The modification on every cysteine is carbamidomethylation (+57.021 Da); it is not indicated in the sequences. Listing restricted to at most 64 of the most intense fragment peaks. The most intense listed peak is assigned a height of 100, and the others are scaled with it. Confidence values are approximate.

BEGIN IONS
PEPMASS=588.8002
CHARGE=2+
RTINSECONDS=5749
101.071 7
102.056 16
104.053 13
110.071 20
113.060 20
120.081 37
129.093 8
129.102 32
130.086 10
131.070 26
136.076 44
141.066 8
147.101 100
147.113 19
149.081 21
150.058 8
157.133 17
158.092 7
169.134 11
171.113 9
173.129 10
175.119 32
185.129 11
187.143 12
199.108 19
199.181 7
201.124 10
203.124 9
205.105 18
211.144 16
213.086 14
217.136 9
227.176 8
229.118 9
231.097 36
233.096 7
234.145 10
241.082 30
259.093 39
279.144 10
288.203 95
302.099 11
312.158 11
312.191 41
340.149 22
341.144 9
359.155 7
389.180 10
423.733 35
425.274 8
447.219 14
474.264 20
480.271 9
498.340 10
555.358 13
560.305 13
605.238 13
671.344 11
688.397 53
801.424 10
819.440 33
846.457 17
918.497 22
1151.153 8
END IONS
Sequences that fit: {"EEVMTLADLR": "confident, 99%"}
Formula: C49H85N13O18S
Calculated mass: 1175.5856 Da
Explained intensity: 33%
Backbone bonds with an ion: 6 of 9
Taxon: Chlamydomonas reinhardtii
Observed mass: 1175.586 Da
Annotation: a1 102.056, imm(M) 104.053, y1-NH3 158.092, y1 175.119, a2 231.097, b2-H2O 241.082, b2 259.093, y2 288.203, b3-H2O 340.149, y4 474.264, y6 688.397, y7-H2O 801.424, y7 819.440

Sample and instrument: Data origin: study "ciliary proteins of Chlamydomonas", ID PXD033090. Source organism: Chlamydomonas reinhardtii. Proteins were subjected to digestion with trypsin. Mass spectrometer Q Exactive HF, fragmentation HCD.